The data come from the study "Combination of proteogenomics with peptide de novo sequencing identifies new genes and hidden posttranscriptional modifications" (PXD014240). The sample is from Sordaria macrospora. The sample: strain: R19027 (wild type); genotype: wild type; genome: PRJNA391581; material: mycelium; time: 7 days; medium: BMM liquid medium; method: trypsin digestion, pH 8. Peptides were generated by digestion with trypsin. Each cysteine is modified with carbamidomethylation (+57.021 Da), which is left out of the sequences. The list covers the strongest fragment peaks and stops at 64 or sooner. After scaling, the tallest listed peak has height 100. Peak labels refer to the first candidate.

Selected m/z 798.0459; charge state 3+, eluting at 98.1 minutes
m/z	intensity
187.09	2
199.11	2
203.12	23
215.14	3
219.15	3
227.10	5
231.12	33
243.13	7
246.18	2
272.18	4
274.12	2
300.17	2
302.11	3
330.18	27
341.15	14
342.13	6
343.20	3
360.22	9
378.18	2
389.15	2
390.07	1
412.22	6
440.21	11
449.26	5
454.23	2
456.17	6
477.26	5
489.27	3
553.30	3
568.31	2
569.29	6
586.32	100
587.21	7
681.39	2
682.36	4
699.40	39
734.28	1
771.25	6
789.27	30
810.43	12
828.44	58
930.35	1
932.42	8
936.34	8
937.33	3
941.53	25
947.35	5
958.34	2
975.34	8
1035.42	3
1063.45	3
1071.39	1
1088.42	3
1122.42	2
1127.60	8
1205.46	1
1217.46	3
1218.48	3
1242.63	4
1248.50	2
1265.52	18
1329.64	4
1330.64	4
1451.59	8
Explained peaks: y_2 246.18, y_3 360.22, y_4 489.27, y_5 586.32, y_6 699.40, y_7 828.44, y_8 941.53, y_9 1127.60, y_10 1242.63, b_2 231.12, b_3 330.18, b_4 477.26, b_8 932.42, b_9 1063.45, b_11 1265.52, b_12 1451.59, y_3-NH3 343.20, y_5-H2O 568.31, y_5-NH3 569.29, y_6-H2O 681.39, y_7-H2O 810.43, b_11-NH3 1248.50, a_2 203.12, a_4 449.26, internal PE-CO 199.11, internal LE-CO 215.14, internal PE 227.10, internal LE 243.13, internal WL-CO 272.18, internal DW-CO 274.12, internal WL 300.17, internal DW 302.11, internal PEN 341.15, internal PED 342.13, internal SDW 389.15, internal PENV 440.21, internal LPEN 454.23, internal PEDN 456.17, internal PEDNM 587.21
Peptide call: MVVFPEDNMSDWLELPENVK (confident, 99%)
Chemical formula: C107H162N24O34S2
Share of listed intensity explained: 81%
Bonds covered: 14 of 19
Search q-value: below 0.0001
Protein: Lon protease homolog, mitochondrial (PIM1, A0A8S9A5D7)
Position in protein: 1036-1055
Species: Sordaria macrospora
Measured neutral mass: 2391.116 Da